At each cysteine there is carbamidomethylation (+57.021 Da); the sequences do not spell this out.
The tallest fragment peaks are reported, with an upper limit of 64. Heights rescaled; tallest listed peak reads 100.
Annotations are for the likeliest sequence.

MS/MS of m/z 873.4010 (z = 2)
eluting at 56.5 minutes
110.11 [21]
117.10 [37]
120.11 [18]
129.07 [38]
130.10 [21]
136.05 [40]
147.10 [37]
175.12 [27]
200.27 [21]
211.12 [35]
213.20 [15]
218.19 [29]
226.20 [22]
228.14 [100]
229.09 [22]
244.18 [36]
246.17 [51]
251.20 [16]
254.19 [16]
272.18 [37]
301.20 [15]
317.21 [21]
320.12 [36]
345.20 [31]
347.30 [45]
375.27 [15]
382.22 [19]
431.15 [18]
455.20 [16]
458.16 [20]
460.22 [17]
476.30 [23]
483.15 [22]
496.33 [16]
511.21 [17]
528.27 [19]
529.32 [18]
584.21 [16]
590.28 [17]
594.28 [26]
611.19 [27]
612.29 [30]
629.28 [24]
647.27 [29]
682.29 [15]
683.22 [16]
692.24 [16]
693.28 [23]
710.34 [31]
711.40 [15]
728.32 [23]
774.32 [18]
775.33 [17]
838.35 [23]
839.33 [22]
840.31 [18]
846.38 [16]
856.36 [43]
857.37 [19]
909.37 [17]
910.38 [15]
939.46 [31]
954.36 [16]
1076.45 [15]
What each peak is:
120.11	imm. F
129.07	y1-18
136.05	imm. Y
147.10	y1
211.12	b2-17
218.19	y2
228.14	b2
317.21	y3
347.30	a3
375.27	b3
682.29	a6
692.24	b6-18
693.28	b6-17
710.34	b6
711.40	b6 isotope
838.35	b7
909.37	b8
Possible sequences:
1. VQFGDYQANGM[Oxidation]MAVAK 55%
2. VQFGDYQANGMM[Oxidation]AVAK 40%
The site of the modification is ambiguous.

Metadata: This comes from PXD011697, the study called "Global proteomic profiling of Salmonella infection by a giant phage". Sample organism: Salmonella phage SPN3US. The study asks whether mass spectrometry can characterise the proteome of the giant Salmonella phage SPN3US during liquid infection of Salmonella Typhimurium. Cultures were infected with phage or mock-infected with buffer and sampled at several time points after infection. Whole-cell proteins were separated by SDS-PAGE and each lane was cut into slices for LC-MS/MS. Sample conditions: material: cells; medium: M9CA medium with glucose. Proteolytic enzyme: trypsin. Spectrometer: Orbitrap Fusion Lumos. MS2 resolution: low (0.5 m/z tolerance).